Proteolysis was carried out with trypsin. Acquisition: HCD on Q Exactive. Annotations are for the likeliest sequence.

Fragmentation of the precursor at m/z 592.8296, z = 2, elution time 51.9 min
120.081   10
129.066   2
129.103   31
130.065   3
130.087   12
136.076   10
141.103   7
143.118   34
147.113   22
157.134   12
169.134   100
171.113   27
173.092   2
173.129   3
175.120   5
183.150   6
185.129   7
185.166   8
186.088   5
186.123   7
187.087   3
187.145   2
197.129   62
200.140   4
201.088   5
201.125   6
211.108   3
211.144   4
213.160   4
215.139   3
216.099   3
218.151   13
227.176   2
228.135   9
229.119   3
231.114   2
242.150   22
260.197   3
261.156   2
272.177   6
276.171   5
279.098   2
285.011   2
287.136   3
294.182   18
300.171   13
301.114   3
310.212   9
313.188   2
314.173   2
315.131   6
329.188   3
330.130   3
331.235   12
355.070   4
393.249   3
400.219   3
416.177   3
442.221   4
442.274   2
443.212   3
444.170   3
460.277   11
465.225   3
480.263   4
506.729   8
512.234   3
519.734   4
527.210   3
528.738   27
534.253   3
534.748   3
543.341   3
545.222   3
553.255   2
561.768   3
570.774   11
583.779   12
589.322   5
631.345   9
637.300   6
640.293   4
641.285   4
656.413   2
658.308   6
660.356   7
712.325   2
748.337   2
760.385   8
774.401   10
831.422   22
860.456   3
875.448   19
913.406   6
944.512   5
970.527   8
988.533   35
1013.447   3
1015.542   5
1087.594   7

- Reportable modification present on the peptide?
  No, none.

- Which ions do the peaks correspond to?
  129.103 [y_1-H2O]; 130.087 [y_1-NH3]; 147.113 [y_1]; 169.134 [a_2]; 197.129 [b_2]; 200.140 [y_2-H2O]; 201.125 [y_2-NH3]; 218.151 [y_2]; 287.136 [int(TNA)]; 310.212 [b_3]; 314.173 [int(ELA)]; 315.131 [int(NAE)]; 330.130 [int(AEE)]; 331.235 [y_3]; 393.249 [b_4-H2O]; 400.219 [int(LTNA)]; 416.177 [int(TNAE)]; 443.212 [int(AEEL)]; 444.170 [int(NAEE)]; 460.277 [y_4]; 589.322 [y_5]; 660.356 [y_6]; 774.401 [y_7]; 875.448 [y_8]; 970.527 [y_9-H2O]; 988.533 [y_9]; 1087.594 [y_10]

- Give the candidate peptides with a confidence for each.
  PVLTNAEELAK
Probability correct: 99%
Alternative assignments: -